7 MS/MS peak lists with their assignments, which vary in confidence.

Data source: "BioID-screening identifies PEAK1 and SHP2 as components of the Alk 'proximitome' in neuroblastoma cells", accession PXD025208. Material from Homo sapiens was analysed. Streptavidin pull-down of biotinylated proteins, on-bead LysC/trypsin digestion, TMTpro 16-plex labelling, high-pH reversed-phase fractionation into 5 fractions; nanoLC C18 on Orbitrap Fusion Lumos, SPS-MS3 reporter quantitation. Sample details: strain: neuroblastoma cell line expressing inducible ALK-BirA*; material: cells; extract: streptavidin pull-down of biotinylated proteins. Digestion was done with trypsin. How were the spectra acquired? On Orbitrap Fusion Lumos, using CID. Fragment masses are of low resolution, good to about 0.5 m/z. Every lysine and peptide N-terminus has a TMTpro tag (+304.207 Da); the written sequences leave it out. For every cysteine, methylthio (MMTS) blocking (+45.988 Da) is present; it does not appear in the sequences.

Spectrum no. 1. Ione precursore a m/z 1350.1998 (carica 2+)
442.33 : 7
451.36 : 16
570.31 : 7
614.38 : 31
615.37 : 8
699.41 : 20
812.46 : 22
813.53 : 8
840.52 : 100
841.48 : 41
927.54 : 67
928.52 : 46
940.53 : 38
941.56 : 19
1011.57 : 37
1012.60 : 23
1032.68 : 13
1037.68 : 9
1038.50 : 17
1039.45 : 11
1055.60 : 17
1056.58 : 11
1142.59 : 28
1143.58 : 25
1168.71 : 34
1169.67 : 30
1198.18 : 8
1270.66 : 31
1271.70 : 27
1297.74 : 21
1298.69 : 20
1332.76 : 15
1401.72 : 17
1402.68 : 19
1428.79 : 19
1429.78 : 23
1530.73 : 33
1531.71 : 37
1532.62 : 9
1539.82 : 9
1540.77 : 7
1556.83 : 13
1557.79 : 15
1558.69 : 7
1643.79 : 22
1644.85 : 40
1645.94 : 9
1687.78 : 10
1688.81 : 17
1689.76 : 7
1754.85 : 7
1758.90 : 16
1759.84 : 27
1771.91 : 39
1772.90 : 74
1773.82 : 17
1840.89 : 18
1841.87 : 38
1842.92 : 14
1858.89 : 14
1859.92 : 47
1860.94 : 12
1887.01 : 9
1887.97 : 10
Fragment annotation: 451.36: y1 +K, 614.38: y2 +Y, 840.52: y4 +PE, 927.54: y5 +S, 1055.60: y6 +Q, 1168.71: y7 +L, 1297.74: y8 +E, 1428.79: y9 +M, 1556.83: y10 +Q, 1687.78: y11 +M, 1758.90: y12 +A, 1887.01: y13 +Q, 442.33: b1 +H, 570.31: b2 +Q, 699.41: b3 +E, 812.46: b4 +L, 940.53: b5 +Q, 1011.57: b6 +A, 1142.59: b7 +M, 1270.66: b8 +Q, 1401.72: b9 +M, 1530.73: b10 +E, 1643.79: b11 +L, 1771.91: b12 +Q, 1858.89: b13 +S, 1038.50: y6-NH3, 1539.82: y10-NH3, 1754.85: b12-NH3, 1840.89: b13-H2O, 1841.87: b13-NH3, 615.37: y2 13C, 813.53: b4 13C, 841.48: y4 13C, 928.52: y5 13C, 941.56: b5 13C, 1012.60: b6 13C, 1039.45: y6-NH3 13C, 1056.58: y6 13C, 1143.58: b7 13C, 1169.67: y7 13C, 1271.70: b8 13C, 1298.69: y8 13C, 1402.68: b9 13C, 1531.71: b10 13C, 1540.77: y10-NH3 13C, 1557.79: y10 13C, 1842.92: b13-NH3 13C, 1887.97: y13 13C
Possible sequences:
  HQELQAMQMELQSPEYK with an M+1 precursor [99%]
Cleavages seen: 15 of 16; Stretches of unproven order: P14-E15

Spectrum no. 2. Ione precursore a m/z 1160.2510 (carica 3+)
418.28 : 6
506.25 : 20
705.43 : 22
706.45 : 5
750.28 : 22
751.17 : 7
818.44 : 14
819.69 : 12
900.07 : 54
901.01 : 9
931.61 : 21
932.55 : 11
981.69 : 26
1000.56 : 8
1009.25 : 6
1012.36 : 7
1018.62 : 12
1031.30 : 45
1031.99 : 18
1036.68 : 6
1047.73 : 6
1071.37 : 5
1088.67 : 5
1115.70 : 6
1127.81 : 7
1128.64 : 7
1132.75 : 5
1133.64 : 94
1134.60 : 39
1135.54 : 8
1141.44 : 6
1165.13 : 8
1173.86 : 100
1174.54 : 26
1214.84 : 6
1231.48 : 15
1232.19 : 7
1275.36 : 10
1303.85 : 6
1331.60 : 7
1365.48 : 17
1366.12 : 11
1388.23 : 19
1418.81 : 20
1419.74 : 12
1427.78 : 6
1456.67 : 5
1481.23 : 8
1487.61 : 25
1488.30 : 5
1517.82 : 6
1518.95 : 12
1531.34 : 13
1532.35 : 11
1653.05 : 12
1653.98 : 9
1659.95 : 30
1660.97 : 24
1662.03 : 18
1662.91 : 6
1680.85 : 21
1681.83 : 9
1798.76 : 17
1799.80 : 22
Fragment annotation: 506.25: y4, 750.28: y6 +ED, 1012.36: y8 +FD, 1141.44: y9 +E, 1798.76: y12 +PQK, 900.07: y12(2+), 981.69: y13(2+) +Y, 1031.30: y14(2+) +V, 1088.67: y15(2+) +D, 1173.86: y17(2+) +GI, 1231.48: y18(2+) +N(deam), 1331.60: y20(2+) +LS, 1531.34: y24(2+), 418.28: b1 +I, 705.43: b4 +TAD, 818.44: b5 +L, 931.61: b6 +L, 1018.62: b7 +S, 1133.64: b8 +N(deam), 1303.85: b10 +GI, 1418.81: b11 +D, 1517.82: b12 +V, 1680.85: b13 +Y, 1365.48: b19(2+), 1487.61: b21(2+) +ED, 1653.05: b24(2+) +SED, 1000.56: b7-H2O, 1115.70: b8-H2O, 706.45: b4 13C, 751.17: y6 13C, 932.55: b6 13C, 1134.60: b8 13C, 1419.74: b11 13C, 1681.83: b13 13C, 1799.80: y12 13C
Possible sequences:
  ITADLLSN(deam)GIDVYPQKEFDEDSEDR [98%]
Cleavages seen: 15 of 24; Stretches of unproven order: T2-D4, G9-I10, P14-K16, F18-D19, E20-D21, S22-D24

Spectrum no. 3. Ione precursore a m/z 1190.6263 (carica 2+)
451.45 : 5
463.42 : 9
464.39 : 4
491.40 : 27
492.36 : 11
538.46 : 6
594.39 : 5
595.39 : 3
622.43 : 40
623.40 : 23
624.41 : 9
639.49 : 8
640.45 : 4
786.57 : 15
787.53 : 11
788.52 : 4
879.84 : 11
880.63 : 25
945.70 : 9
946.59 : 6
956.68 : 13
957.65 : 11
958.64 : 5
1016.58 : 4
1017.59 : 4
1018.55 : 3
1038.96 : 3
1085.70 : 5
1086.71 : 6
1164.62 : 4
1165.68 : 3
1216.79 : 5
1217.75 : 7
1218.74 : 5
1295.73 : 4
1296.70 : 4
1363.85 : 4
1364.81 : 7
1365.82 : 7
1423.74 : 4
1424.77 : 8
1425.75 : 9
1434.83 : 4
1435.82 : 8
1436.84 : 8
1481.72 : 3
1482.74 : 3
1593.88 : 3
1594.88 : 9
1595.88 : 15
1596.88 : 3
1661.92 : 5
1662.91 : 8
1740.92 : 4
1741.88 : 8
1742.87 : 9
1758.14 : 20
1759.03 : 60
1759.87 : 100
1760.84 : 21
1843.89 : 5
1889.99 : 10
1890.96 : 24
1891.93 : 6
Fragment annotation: 451.45: y1 +K, 538.46: y2 +S, 639.49: y3 +T, 786.57: y4 +F, 956.68: y6 +GI, 1085.70: y7 +E, 1216.79: y8 +M, 1363.85: y9 +F, 1434.83: y10 +A, 1758.14: y13 +PPE, 879.84: y13(2+), 491.40: b1 +W, 622.43: b2 +M, 945.70: b5 +PPE, 1016.58: b6 +A, 1423.74: b9 +FME, 1593.88: b11 +GI, 1740.92: b12 +F, 463.42: a1, 594.39: a2, 492.36: b1 13C, 640.45: y3 13C, 946.59: b5 13C
Possible sequences:
  WMPPEAFMEGIFTSK with an M+1 precursor [99%]
Cleavages seen: 11 of 14; Stretches of unproven order: P3-E5, G10-I11

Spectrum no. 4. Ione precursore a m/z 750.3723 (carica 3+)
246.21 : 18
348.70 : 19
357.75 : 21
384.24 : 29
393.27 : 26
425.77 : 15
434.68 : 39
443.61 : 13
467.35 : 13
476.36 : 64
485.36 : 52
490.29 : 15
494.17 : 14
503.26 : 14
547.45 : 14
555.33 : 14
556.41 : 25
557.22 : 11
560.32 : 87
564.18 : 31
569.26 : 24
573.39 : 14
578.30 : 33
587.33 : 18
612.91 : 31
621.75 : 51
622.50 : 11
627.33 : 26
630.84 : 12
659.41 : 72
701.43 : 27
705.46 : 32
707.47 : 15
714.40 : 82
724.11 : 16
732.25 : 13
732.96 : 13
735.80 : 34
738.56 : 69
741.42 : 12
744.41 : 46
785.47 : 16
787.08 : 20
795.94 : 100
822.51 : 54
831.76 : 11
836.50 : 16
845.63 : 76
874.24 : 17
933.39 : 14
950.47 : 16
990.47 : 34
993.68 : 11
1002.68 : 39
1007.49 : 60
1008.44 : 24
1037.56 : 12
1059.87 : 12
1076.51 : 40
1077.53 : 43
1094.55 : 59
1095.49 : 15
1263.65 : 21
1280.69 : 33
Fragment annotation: 246.21: y2 +AR, 503.26: y5 +GAE, 560.32: y6 +G, 659.41: y7 +V, 822.51: y8 +Y, 950.47: y9 +Q, 1007.49: y10 +G, 1094.55: y11 +S, 1280.69: y12 +W, 732.96: y14(2+) +T(-h2o)T, 587.33: y17(3+) +HSA, 490.29: b2 +NA, 627.33: b3 +H, 357.75: b4(2+) +S, 785.47: b5 +A, 393.27: b5(2+), 434.68: b6(2+) +T(-h2o), 485.36: b7(2+) +T, 578.30: b8(2+) +W, 621.75: b9(2+) +S, 795.94: b12(2+) +GQY, 845.63: b13(2+) +V, 874.24: b14(2+) +G, 1002.68: b17(2+) +GAE, 1263.65: y12-NH3, 612.91: b9-H2O(2+), 705.46: b11-H2O(2+), 787.08: b12-H2O(2+), 836.50: b13-H2O(2+), 993.68: b17-H2O(2+), 714.40: b4 or b11(2+), 744.41: precursor-H2O(3+), 1008.44: y10 13C, 1095.49: y11 13C
Possible sequences:
  NAHSAT(-h2o)TWSGQYVGGAEAR [40%]
  NAHS(-h2o)ATTWSGQYVGGAEAR [30%]
  NAHSATT(-h2o)WSGQYVGGAEAR [20%]

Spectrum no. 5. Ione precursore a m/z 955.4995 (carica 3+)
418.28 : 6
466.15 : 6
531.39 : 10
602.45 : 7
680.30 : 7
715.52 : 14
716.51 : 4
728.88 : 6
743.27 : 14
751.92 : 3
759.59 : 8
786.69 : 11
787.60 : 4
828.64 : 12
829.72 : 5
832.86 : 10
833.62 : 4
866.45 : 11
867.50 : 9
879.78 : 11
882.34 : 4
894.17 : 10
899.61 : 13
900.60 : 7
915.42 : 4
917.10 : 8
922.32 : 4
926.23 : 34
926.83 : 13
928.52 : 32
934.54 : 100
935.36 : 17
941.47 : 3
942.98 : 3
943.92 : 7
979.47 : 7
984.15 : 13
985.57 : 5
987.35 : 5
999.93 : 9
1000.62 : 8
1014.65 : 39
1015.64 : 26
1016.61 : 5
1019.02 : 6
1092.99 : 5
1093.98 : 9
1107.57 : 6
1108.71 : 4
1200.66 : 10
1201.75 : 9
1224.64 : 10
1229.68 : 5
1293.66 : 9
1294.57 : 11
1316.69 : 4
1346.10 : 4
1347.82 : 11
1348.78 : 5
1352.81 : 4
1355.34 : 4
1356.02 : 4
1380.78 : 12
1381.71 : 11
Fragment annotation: 466.15: y4, 680.30: y6 +TL, 866.45: y8 +GE, 979.47: y9 +L, 1107.57: y10 +Q, 1293.66: y12 +GE, 1380.78: y13 +S, 759.59: y14(2+) +H, 832.86: y15(2+) +F, 926.23: y17(2+) +GE, 1019.02: y19(2+) +AN(deam), 418.28: b1 +L, 531.39: b2 +I, 602.45: b3 +A, 715.52: b4 +L, 828.64: b5 +L, 899.61: b6 +A, 1014.65: b7 +N(deam), 1347.82: b10 +GEF, 743.27: b11(2+) +H, 786.69: b12(2+) +S, 879.78: b14(2+) +GE, 999.93: b16(2+) +QL, 934.54: b15-H2O(2+), 716.51: b4 13C, 829.72: b5 13C, 900.60: b6 13C, 1015.64: b7 13C, 1108.71: y10 13C, 1348.78: b10 13C, 1381.71: y13 13C
Possible sequences:
  LIALLAN(deam)GEFHSGEQLGETLGM(ox)SR [98%]
Cleavages seen: 16 of 23; Stretches of unproven order: G8-E9, G13-E14, G17-E18, T19-L20, G21-R24

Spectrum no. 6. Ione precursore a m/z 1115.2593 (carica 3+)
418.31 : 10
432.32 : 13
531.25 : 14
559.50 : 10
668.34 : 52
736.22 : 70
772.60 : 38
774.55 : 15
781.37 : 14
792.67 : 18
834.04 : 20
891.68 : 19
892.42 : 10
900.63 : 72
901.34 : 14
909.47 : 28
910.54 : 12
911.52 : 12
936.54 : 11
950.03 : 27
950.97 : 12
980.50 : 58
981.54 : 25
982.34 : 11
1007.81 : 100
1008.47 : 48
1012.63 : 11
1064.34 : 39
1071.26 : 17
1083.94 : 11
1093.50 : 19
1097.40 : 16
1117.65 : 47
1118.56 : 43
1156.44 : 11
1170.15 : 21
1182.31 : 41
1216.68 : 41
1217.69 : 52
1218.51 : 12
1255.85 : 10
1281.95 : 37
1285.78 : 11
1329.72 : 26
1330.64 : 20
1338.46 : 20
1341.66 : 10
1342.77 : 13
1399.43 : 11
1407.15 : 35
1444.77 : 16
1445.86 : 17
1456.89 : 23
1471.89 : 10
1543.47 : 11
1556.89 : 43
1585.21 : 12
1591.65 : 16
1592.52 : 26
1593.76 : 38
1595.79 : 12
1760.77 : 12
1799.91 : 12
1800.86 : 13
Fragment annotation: 432.32: y4, 531.25: y5 +V, 668.34: y6 +H, 781.37: y7 +I, 909.47: y8 +Q, 980.50: y9 +A, 1117.65: y10 +H, 559.50: y10(2+), 1216.68: y11 +V, 1329.72: y12 +L, 1444.77: y13 +D, 772.60: y14(2+) +V, 1399.43: y25(2+), 418.31: b1 +L, 774.55: b4 +QVE, 1012.63: b6 +HT, 1341.66: b9 +VTE, 736.22: b10(2+) +E, 792.67: b11(2+) +I, 1799.91: b13 +TD, 900.63: b13(2+), 950.03: b14(2+) +V, 1007.81: b15(2+) +D, 1064.34: b16(2+) +L, 1182.31: b18(2+) +VH, 1217.69: b19(2+) +A, 1281.95: b20(2+) +Q, 1338.46: b21(2+) +I, 1407.15: b22(2+) +H, 1585.21: b26(2+), 891.68: b13-H2O(2+), 892.42: y8-NH3 or b21(3+), 910.54: y8 13C, 981.54: y9 13C, 1330.64: y12 13C, 1445.86: y13 13C, 1800.86: b13 13C
Possible sequences:
  LQVEHTVTEEITDVDLVHAQIHVAEGR with an M+1 precursor [90%]
Cleavages seen: 19 of 26; Stretches of unproven order: V3-E4, H5-T6, V7-E9, T12-D13, A24-G26

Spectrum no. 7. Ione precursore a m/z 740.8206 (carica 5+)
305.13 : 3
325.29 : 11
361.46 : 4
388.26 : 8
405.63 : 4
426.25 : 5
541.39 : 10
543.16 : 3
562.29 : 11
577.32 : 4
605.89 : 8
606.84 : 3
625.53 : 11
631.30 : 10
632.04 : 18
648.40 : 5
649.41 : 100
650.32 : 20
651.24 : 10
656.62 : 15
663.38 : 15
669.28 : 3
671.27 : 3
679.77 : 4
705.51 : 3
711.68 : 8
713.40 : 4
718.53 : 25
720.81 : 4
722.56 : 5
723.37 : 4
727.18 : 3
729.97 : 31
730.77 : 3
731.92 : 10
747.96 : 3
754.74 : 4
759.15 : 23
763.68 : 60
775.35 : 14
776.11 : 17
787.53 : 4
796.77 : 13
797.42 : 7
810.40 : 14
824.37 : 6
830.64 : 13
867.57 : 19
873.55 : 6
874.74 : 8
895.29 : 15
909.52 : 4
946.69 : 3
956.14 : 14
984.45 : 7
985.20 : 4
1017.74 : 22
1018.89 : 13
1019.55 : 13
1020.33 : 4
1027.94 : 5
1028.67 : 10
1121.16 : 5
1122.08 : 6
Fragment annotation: 649.41: y3 +PTK, 325.29: y3(2+), 541.39: y4(2+) +K, 605.89: y5(2+) +E, 656.62: y6(2+) +T, 729.97: y7(2+) +F, 895.29: y10(2+) +GSW, 426.25: b2(2+) +NK, 625.53: b6(2+), 718.53: b7(2+) +W, 775.35: b8(2+) +N, 874.74: b10(2+) +PT, 956.14: b11(2+) +Y, 984.45: b12(2+) +G, 1121.16: b14(2+) +SW, 1017.74: b18(3+), 650.32: y3 13C
Possible sequences:
  NKPTSLWNPTYGSWFTEKPTK with an M+1 precursor [99%]
Cleavages seen: 12 of 20; Stretches of unproven order: N1-K2, P3-L6, P9-T10, S13-W14, P19-K21